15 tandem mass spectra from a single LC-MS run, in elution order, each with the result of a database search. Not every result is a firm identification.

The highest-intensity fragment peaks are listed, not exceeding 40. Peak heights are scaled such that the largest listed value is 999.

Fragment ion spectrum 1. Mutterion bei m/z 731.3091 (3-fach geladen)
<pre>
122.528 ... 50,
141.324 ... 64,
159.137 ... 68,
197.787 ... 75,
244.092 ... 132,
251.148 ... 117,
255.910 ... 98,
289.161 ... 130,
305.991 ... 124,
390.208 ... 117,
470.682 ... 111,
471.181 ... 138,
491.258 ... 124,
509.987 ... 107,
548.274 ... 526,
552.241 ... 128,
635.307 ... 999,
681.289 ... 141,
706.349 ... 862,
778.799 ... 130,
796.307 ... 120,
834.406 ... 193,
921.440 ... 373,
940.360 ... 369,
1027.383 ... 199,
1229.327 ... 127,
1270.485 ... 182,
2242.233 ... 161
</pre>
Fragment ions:
* 289.161 = y3
* 390.208 = y4
* 491.258 = y5
* 548.274 = y6
* 635.307 = y7
* 706.349 = y8
* 834.406 = y9
* 921.440 = y10
* 251.148 = b2
* 552.241 = b5
* 681.289 = b6
* 796.307 = b7
* 940.360 = b9
* 470.682 = b9(2+)
* 1027.383 = b10
* 1270.485 = b12
* 778.799 = b15(2+)
* 244.092 = int DQ
* 471.181 = b9(2+) 13C
Proposed peptide: HLDGEEDGSSDQSQASGTTGGR isolated at M+1
Conf.: high, 90%
Modifications: none; Share of listed intensity explained: 85%; From protein: Melanoma-associated antigen D2 (MAGED2, Q9UNF1); Protein's organism: Homo sapiens; Residues whose order the peaks leave open: H1-L2, D3-E5, G8-S9, D11-Q12, G20-R22

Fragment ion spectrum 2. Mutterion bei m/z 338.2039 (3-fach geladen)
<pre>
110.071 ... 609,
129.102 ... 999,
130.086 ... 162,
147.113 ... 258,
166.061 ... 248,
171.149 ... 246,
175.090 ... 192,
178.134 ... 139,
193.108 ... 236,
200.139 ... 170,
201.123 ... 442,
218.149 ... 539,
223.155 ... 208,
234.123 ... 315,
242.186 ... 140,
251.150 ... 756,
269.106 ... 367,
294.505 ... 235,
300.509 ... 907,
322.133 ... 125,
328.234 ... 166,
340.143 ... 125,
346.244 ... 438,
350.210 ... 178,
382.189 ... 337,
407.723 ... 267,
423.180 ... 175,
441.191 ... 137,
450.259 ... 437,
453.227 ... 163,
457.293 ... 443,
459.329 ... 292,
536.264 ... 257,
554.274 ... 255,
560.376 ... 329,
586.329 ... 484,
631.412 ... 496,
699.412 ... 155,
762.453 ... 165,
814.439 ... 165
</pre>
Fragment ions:
* 147.113 = y1
* 218.149 = y2
* 346.244 = y3
* 459.329 = y4
* 560.376 = y5
* 631.412 = y6
* 762.453 = y7
* 450.259 = y8(2+)
* 300.509 = y8(3+)
* 251.150 = b2
* 382.189 = b3
* 453.227 = b4
* 554.274 = b5
* 129.102 = y1-H2O
* 130.086 = y1-NH3
* 200.139 = y2-H2O
* 201.123 = y2-NH3
* 328.234 = y3-H2O
* 536.264 = b5-H2O
* 223.155 = a2
* 242.186 = int LK
* 269.106 = int HM
* 340.143 = int HMA
* 441.191 = int HMAT
* 110.071 = imm. H
Proposed peptide: LHMATLKAK
Conf.: very high, 99%
Modifications: none; Share of listed intensity explained: 72%; From protein: StAR-related lipid transfer protein 7, mitochondrial (STARD7, Q9NQZ5); Protein's organism: Homo sapiens; Residues whose order the peaks leave open: none

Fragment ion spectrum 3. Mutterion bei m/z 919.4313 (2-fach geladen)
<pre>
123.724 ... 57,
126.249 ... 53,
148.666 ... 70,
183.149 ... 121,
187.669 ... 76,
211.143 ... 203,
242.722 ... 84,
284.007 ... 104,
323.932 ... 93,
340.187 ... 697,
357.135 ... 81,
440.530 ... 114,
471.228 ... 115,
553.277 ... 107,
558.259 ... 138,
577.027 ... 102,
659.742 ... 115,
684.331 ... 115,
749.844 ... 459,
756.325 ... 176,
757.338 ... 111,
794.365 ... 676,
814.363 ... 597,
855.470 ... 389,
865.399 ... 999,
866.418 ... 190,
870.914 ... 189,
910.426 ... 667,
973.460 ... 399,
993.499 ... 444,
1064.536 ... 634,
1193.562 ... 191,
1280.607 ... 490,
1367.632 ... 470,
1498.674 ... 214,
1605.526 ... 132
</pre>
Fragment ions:
* 794.365 = y7
* 865.399 = y8
* 993.499 = y9
* 1064.536 = y10
* 1193.562 = y11
* 1280.607 = y12
* 1367.632 = y13
* 684.331 = y13(2+)
* 1498.674 = y14
* 749.844 = y14(2+)
* 814.363 = y15(2+)
* 870.914 = y16(2+)
* 211.143 = b2
* 340.187 = b3
* 471.228 = b4
* 558.259 = b5
* 973.460 = b9
* 756.325 = b7-H2O
* 183.149 = a2
* 910.426 = prec-H2O(2+)
Proposed peptide: PLEMSSEAKATSQSSER
Conf.: very high, 99%
Modifications: none; Share of listed intensity explained: 81%; From protein: StAR-related lipid transfer protein 7, mitochondrial (STARD7, Q9NQZ5); Protein's organism: Homo sapiens; Residues whose order the peaks leave open: T11-R17

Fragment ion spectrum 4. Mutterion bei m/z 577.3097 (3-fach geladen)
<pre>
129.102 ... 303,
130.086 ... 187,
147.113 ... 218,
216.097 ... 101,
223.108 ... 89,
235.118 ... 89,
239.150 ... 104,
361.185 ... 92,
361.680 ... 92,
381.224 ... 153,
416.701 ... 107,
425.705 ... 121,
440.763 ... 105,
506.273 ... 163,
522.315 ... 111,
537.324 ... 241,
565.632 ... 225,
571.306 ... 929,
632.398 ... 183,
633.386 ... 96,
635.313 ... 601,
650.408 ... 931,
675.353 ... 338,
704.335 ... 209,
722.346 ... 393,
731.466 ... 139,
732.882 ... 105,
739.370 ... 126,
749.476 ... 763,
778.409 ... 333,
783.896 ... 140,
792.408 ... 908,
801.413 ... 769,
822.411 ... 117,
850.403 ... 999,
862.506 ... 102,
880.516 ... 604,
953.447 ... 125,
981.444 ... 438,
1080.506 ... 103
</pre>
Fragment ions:
* 147.113 = y1
* 381.224 = y3
* 537.324 = y4
* 650.408 = y5
* 749.476 = y6
* 880.516 = y7
* 440.763 = y7(2+)
* 506.273 = b4
* 635.313 = b5
* 722.346 = b6
* 361.680 = b6(2+)
* 850.403 = b7
* 425.705 = b7(2+)
* 981.444 = b8
* 1080.506 = b9
* 675.353 = b11(2+)
* 792.408 = b13(2+)
* 129.102 = y1-H2O
* 130.086 = y1-NH3
* 633.386 = y5-NH3
* 239.150 = b2-NH3
* 704.335 = b6-H2O
* 416.701 = b7-H2O(2+)
* 783.896 = b13-NH3(2+)
* 822.411 = a7
* 953.447 = a8
* 571.306 = prec-H2O(3+)
* 216.097 = int SQ
* 235.118 = int PH
Proposed peptide: VRSYESQMVIRPHK
Conf.: very high, 99%
Modifications: none; Share of listed intensity explained: 81%; From protein: StAR-related lipid transfer protein 7, mitochondrial (STARD7, Q9NQZ5); Protein's organism: Homo sapiens; Residues whose order the peaks leave open: V1-Y4, P12-H13

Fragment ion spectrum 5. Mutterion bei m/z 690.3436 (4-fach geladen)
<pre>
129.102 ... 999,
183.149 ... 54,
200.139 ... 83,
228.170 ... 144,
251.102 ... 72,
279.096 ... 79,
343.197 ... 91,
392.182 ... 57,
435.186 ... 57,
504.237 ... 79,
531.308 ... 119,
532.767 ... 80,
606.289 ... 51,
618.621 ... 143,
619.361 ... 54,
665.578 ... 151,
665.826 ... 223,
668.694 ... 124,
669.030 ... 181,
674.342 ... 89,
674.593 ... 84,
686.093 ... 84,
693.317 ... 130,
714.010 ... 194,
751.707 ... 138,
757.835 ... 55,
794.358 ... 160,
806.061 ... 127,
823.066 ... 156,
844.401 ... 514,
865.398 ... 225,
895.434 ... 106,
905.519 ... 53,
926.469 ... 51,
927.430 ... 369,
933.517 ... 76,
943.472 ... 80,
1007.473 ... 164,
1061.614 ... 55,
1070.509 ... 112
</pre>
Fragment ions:
* 606.289 = y5
* 693.317 = y6
* 794.358 = y7
* 865.398 = y8
* 532.767 = y10(2+)
* 757.835 = y14(2+)
* 927.430 = y17(2+)
* 618.621 = y17(3+)
* 1070.509 = y20(2+)
* 714.010 = y20(3+)
* 751.707 = y21(3+)
* 806.061 = y22(3+)
* 844.401 = y23(3+)
* 665.578 = y24(4+)
* 228.170 = b2
* 343.197 = b3
* 905.519 = b8
* 895.434 = y17-CH4SO(2+)
* 674.342 = prec-CH4SO(4+)
* 686.093 = prec-NH3(4+)
* 200.139 = int AK
* 251.102 = int DY-CO
* 279.096 = int DY
* 392.182 = int DYI
* 665.826 = y24(4+) 13C
* 674.593 = prec-CH4SO(4+) 13C
Proposed peptide: VKDYISAKPLEM(ox)SSEAKATSQSSER
Conf.: high, 90%
Modifications: oxidation on M12; Share of listed intensity explained: 62%; From protein: StAR-related lipid transfer protein 7, mitochondrial (STARD7, Q9NQZ5); Protein's organism: Homo sapiens; Residues whose order the peaks leave open: S6-K8, P9-E11, M12-E15, A16-K17, Q21-R25

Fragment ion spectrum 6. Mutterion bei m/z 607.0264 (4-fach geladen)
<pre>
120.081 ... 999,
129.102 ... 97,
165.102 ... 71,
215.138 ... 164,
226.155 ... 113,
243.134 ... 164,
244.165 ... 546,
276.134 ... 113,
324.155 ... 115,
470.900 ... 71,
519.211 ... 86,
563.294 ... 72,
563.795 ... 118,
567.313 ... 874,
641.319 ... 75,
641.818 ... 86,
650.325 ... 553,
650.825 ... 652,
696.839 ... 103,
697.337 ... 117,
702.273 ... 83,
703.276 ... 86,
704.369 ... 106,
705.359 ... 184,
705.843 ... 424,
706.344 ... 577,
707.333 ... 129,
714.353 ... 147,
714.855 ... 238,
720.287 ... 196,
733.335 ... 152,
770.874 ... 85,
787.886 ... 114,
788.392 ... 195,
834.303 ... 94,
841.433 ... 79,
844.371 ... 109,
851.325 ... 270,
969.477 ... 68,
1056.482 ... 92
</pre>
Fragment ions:
* 244.165 = y2
* 567.313 = y5
* 704.369 = y6
* 841.433 = y7
* 563.294 = y10(2+)
* 650.325 = y12(2+)
* 714.353 = y13(2+)
* 787.886 = y14(2+)
* 243.134 = b2
* 519.211 = b4
* 720.287 = b6
* 851.325 = b7
* 129.102 = y1-H2O
* 226.155 = y2-H2O
* 641.319 = y12-H2O(2+)
* 705.843 = y13-NH3(2+)
* 702.273 = b6-H2O
* 834.303 = b7-NH3
* 215.138 = a2
* 276.134 = int FQ
* 324.155 = int PPE
* 120.081 = imm. F
* 641.818 = y12-H2O(2+) 13C
* 650.825 = y12(2+) 13C
* 706.344 = y13-NH3(2+) 13C
* 714.855 = y13(2+) 13C
* 788.392 = y14(2+) 13C
Proposed peptide: LEEM(ox)SNMFQSSGVQHHPPEPK
Conf.: very high, 98%
Modifications: oxidation on M4; Share of listed intensity explained: 84%; From protein: StAR-related lipid transfer protein 7, mitochondrial (STARD7, Q9NQZ5); Protein's organism: Homo sapiens; Residues whose order the peaks leave open: L1-E2, E3-M4, S5-N6, G12-Q14, P17-E19, P20-K21

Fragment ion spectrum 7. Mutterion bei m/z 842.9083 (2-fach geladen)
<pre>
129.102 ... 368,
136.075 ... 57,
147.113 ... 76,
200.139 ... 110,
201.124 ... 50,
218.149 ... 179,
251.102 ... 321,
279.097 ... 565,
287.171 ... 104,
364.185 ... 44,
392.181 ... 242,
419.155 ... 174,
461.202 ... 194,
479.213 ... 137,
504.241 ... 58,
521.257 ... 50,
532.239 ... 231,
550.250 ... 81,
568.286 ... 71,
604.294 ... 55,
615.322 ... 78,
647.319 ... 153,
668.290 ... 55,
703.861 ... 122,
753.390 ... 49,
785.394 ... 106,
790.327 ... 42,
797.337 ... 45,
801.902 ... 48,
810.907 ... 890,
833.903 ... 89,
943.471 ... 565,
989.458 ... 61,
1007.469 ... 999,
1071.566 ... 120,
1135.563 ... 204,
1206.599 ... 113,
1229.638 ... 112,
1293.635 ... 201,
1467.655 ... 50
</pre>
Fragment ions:
* 147.113 = y1
* 218.149 = y2
* 521.257 = y5
* 668.290 = y6
* 797.337 = y7
* 1007.469 = y9
* 504.241 = y9(2+)
* 1135.563 = y10
* 568.286 = y10(2+)
* 1206.599 = y11
* 1293.635 = y12
* 647.319 = y12(2+)
* 703.861 = y13(2+)
* 785.394 = y14(2+)
* 279.097 = b2
* 392.181 = b3
* 479.213 = b4
* 550.250 = b5
* 1467.655 = b13
* 129.102 = y1-H2O
* 200.139 = y2-H2O
* 201.124 = y2-NH3
* 604.294 = y6-CH4SO
* 943.471 = y9-CH4SO
* 989.458 = y9-H2O
* 1071.566 = y10-CH4SO
* 1229.638 = y12-CH4SO
* 615.322 = y12-CH4SO(2+)
* 753.390 = y14-CH4SO(2+)
* 461.202 = b4-H2O
* 532.239 = b5-H2O
* 251.102 = a2
* 364.185 = a3
* 810.907 = prec-CH4SO(2+)
* 833.903 = prec-H2O(2+)
* 287.171 = int SAK
* 136.075 = imm. Y
Proposed peptide: DYISAKPLEM(ox)SSEAK
Conf.: very high, 99%
Modifications: oxidation on M10; Share of listed intensity explained: 96%; From protein: StAR-related lipid transfer protein 7, mitochondrial (STARD7, Q9NQZ5); Protein's organism: Homo sapiens; Residues whose order the peaks leave open: P7-L8, S11-E13

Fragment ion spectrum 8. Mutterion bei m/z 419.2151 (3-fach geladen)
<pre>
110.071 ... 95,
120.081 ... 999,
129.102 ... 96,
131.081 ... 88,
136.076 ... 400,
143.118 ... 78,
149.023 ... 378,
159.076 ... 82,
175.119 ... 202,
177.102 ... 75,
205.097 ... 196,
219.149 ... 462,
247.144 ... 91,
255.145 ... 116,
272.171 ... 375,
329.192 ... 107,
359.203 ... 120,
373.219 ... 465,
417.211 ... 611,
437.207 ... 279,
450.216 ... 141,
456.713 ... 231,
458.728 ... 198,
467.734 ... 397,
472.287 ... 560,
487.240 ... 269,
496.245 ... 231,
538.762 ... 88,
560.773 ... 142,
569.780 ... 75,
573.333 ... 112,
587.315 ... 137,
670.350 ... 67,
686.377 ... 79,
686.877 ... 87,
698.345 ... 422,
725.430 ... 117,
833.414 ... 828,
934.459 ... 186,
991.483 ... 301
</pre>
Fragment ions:
* 175.119 = y1
* 272.171 = y2
* 373.219 = y3
* 472.287 = y4
* 587.315 = y5
* 247.144 = b2
* 255.145 = y2-NH3
* 670.350 = y6-H2O
* 833.414 = y7-H2O
* 417.211 = y7-H2O(2+)
* 934.459 = y8-H2O
* 467.734 = y8-H2O(2+)
* 991.483 = y9-H2O
* 496.245 = y9-H2O(2+)
* 569.780 = y10-H2O(2+)
* 219.149 = a2
* 131.081 = int GT-CO
* 159.076 = int GT
* 177.102 = int FG-CO
* 205.097 = int FG
* 120.081 = imm. F
* 136.076 = imm. Y
Proposed peptide: VFGTYTDVTPR
Conf.: very high, 99%
Modifications: none; Share of listed intensity explained: 70%; From protein: StAR-related lipid transfer protein 7, mitochondrial (STARD7, Q9NQZ5); Protein's organism: Homo sapiens; Residues whose order the peaks leave open: V1-F2, G3-T6

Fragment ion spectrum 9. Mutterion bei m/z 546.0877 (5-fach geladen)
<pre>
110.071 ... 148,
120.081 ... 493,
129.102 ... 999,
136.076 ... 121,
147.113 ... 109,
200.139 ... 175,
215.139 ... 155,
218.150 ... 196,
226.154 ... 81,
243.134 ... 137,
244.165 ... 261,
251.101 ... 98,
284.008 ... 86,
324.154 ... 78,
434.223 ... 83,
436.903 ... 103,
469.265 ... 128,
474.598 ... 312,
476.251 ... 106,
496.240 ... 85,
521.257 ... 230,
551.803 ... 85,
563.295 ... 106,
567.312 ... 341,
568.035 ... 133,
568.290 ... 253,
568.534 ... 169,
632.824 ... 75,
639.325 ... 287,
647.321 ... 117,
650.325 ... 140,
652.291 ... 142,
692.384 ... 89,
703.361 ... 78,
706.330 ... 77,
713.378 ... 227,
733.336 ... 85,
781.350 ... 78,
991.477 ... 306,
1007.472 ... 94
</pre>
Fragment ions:
* 147.113 = y1
* 218.150 = y2
* 434.223 = y4
* 521.257 = y5
* 652.291 = y6
* 991.477 = y9
* 496.240 = y9(2+)
* 639.325 = y12(2+)
* 200.139 = b2
* 692.384 = b18(3+)
* 129.102 = y1-H2O
* 136.076 = imm. Y
Proposed peptide: AKNM(ox)EIKVKDYISAKPLEMSSEAK
Conf.: high, 90%
Modifications: oxidation on M4; Share of listed intensity explained: 40%; From protein: StAR-related lipid transfer protein 7, mitochondrial (STARD7, Q9NQZ5); Protein's organism: Homo sapiens; Residues whose order the peaks leave open: A1-K2, N3-I12, S13-K15, P16-E18, S21-E22

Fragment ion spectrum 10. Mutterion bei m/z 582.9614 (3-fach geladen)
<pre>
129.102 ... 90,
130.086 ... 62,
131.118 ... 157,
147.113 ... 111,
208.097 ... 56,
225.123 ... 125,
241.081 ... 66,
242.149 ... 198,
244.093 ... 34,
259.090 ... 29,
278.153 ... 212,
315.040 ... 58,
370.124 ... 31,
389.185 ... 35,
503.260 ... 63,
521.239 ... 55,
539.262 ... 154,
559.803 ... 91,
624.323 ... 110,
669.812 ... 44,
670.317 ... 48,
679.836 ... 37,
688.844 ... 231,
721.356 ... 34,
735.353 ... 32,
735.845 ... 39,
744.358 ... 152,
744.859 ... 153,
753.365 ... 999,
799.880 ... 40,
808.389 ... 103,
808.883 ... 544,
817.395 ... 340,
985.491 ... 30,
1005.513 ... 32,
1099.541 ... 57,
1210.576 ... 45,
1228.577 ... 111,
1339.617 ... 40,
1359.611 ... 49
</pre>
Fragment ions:
* 147.113 = y1
* 278.153 = y2
* 521.239 = y4
* 721.356 = y6
* 1005.513 = y8
* 503.260 = y8(2+)
* 559.803 = y9(2+)
* 624.323 = y10(2+)
* 688.844 = y11(2+)
* 753.365 = y12(2+)
* 817.395 = y13(2+)
* 242.149 = b2
* 129.102 = y1-H2O
* 130.086 = y1-NH3
* 389.185 = y3-H2O
* 679.836 = y11-H2O(2+)
* 744.358 = y12-H2O(2+)
* 744.859 = y12-NH3(2+)
* 808.389 = y13-H2O(2+)
* 808.883 = y13-NH3(2+)
* 225.123 = b2-NH3
* 241.081 = int EE-H2O
* 244.093 = int NE
* 259.090 = int EE
Proposed peptide: IQEEELQRSINEMK
Conf.: very high, 99%
Modifications: none; Share of listed intensity explained: 80%; From protein: StAR-related lipid transfer protein 7, mitochondrial (STARD7, Q9NQZ5); Protein's organism: Homo sapiens; Residues whose order the peaks leave open: Q7-R8, S9-I10, N11-E12

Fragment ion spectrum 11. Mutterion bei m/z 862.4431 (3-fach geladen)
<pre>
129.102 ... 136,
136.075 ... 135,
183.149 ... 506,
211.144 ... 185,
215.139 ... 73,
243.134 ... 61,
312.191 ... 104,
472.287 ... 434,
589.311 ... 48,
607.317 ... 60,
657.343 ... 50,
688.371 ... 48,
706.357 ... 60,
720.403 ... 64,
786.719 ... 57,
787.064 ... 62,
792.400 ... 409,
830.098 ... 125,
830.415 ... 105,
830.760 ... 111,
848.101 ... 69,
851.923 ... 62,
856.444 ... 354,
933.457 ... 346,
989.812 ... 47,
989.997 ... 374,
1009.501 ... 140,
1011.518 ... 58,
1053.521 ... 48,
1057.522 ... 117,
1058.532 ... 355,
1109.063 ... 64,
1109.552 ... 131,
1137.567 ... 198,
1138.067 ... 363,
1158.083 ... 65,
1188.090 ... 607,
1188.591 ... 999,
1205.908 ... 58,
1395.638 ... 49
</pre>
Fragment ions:
* 472.287 = y4
* 688.371 = y6
* 1009.501 = y9
* 706.357 = y12(2+)
* 851.923 = y14(2+)
* 933.457 = y15(2+)
* 989.997 = y16(2+)
* 1058.532 = y17(2+)
* 1109.063 = y18(2+)
* 1137.567 = y19(2+)
* 1188.090 = y20(2+)
* 792.400 = y20(3+)
* 211.144 = b2
* 312.191 = b3
* 607.317 = b6
* 720.403 = b7
* 1011.518 = b9
* 1057.522 = b18(2+)
* 589.311 = b6-H2O
* 657.343 = b11-NH3(2+)
* 183.149 = a2
* 856.444 = prec-H2O(3+)
* 215.139 = int IT
* 136.075 = imm. Y
* 1138.067 = y19(2+) 13C
* 1188.591 = y20(2+) 13C
Proposed peptide: PITGTHLYQYRVFGTYTDVTPR
Conf.: very high, 99%
Modifications: none; Share of listed intensity explained: 85%; From protein: StAR-related lipid transfer protein 7, mitochondrial (STARD7, Q9NQZ5); Protein's organism: Homo sapiens; Residues whose order the peaks leave open: P1-I2, R11-F13, G14-Y16, T17-D18, V19-R22

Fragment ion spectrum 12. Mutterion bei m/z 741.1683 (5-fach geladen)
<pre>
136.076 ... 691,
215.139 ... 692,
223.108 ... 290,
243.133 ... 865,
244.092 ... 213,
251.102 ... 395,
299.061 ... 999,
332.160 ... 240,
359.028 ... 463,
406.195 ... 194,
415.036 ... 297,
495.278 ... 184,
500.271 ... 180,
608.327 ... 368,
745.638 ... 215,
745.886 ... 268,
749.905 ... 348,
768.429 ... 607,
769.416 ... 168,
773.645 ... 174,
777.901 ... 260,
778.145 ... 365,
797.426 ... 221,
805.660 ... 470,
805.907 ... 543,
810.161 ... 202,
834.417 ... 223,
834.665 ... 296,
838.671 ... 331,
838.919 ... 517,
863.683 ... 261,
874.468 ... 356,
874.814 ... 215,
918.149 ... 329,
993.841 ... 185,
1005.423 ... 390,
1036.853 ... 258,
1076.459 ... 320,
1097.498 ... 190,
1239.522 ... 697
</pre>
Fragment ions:
* 495.278 = y8(2+)
* 608.327 = y10(2+)
* 749.905 = y13(2+)
* 500.271 = y13(3+)
* 797.426 = y21(3+)
* 993.841 = y26(3+)
* 1036.853 = y27(3+)
* 251.102 = b2
* 332.160 = b3-H2O
* 223.108 = a2
* 136.076 = imm. Y
Proposed peptide: YSVDQENNMMVLVSRAVEHPSVPESPEFVRVR isolated at M+1
Conf.: low, 50%
Alternative assignments: something unlisted - low, 50%

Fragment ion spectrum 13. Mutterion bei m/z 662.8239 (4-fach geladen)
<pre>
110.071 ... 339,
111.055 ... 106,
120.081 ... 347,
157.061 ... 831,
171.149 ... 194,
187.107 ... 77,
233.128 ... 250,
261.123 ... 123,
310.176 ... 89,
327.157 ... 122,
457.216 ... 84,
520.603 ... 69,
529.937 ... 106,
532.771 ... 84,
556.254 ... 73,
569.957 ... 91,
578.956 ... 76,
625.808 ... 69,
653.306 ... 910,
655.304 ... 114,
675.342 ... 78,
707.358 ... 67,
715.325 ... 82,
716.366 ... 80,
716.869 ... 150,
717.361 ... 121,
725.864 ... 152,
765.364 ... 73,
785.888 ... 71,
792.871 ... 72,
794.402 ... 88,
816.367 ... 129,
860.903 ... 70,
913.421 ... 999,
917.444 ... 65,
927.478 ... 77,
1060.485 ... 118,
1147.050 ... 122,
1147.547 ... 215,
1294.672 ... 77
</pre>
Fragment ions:
* 556.254 = y4
* 653.306 = y5
* 327.157 = y5(2+)
* 816.367 = y6
* 913.421 = y7
* 457.216 = y7(2+)
* 1060.485 = y8
* 860.903 = y13(2+)
* 917.444 = y14(2+)
* 1147.050 = y19(2+)
* 717.361 = b13-H2O(2+)
* 785.888 = b14-H2O(2+)
* 187.107 = int VS
* 233.128 = int PY-CO
* 261.123 = int PY
* 110.071 = imm. H
* 120.081 = imm. F
* 1147.547 = y19(2+) 13C
Proposed peptide: (ac)-DVVSGSEVLHWVTHFPYPMYSR
Conf.: high, 90%
Modifications: acetylation on the N-terminus; Share of listed intensity explained: 60%; From protein: StAR-related lipid transfer protein 7, mitochondrial (STARD7, Q9NQZ5); Protein's organism: Homo sapiens; Residues whose order the peaks leave open: D1-V3, S4-V8, H10-H14, M19-R22

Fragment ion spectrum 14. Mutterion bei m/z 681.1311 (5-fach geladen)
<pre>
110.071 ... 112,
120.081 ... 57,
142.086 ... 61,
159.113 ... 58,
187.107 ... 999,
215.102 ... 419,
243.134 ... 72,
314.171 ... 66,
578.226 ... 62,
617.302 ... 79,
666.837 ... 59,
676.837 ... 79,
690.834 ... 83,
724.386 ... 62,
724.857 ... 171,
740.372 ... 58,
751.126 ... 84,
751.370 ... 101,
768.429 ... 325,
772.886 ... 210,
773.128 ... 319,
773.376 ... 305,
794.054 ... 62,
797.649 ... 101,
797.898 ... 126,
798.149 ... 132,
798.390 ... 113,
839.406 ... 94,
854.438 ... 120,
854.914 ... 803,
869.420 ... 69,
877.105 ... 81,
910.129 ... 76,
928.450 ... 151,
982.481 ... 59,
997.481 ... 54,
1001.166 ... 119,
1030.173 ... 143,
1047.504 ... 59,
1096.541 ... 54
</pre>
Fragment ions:
* 724.857 = y11(2+)
* 854.914 = y13(2+)
* 928.450 = y14(2+)
* 1047.504 = y16(2+)
* 839.406 = y19(3+)
* 877.105 = y20(3+)
* 910.129 = y21(3+)
* 1001.166 = y24(3+)
* 1030.173 = y25(3+)
* 215.102 = b2
* 314.171 = b3
* 773.376 = b8
* 187.107 = a2
* 110.071 = imm. H
* 120.081 = imm. F
Proposed peptide: DVVSGSEVLHWVTHFPYPMYSRDYVYVR
Conf.: high, 90%
Modifications: none; Share of listed intensity explained: 58%; From protein: StAR-related lipid transfer protein 7, mitochondrial (STARD7, Q9NQZ5); Protein's organism: Homo sapiens; Residues whose order the peaks leave open: D1-V2, G5-E7, H10-V12, T13-H14, P16-Y17, P18-R28

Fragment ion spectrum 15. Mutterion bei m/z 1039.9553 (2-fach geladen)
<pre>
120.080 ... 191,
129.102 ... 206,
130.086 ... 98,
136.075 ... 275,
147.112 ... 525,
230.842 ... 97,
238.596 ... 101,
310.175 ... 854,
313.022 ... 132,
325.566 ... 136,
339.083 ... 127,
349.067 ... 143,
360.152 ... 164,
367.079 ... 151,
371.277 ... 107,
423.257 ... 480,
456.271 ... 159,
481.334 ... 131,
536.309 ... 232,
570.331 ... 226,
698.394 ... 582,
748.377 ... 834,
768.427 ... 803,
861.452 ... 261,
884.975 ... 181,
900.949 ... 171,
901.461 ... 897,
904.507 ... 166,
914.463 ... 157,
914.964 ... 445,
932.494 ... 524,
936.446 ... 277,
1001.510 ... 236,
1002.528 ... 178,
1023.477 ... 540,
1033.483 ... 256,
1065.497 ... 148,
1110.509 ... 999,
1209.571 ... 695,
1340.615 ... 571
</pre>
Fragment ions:
* 147.112 = y1
* 536.309 = y4
* 748.377 = y6
* 936.446 = y8
* 1023.477 = y9
* 1110.509 = y10
* 1209.571 = y11
* 1340.615 = y12
* 129.102 = y1-H2O
* 130.086 = y1-NH3
* 360.152 = int PDF
* 120.080 = imm. F
* 136.075 = imm. Y
Proposed peptide: (carb)-YC(cam)VSWMVSSGMPDFLEK
Conf.: very high, 99%
Modifications: carbamylation on the N-terminus and carbamidomethylation on C2; Share of listed intensity explained: 42%; From protein: StAR-related lipid transfer protein 7, mitochondrial (STARD7, Q9NQZ5); Protein's organism: Homo sapiens; Residues whose order the peaks leave open: Y1-W5, G10-M11, P12-D13, F14-E16

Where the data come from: The analysed material came from Homo sapiens. The digestion used trypsin. The method of fragmentation was HCD.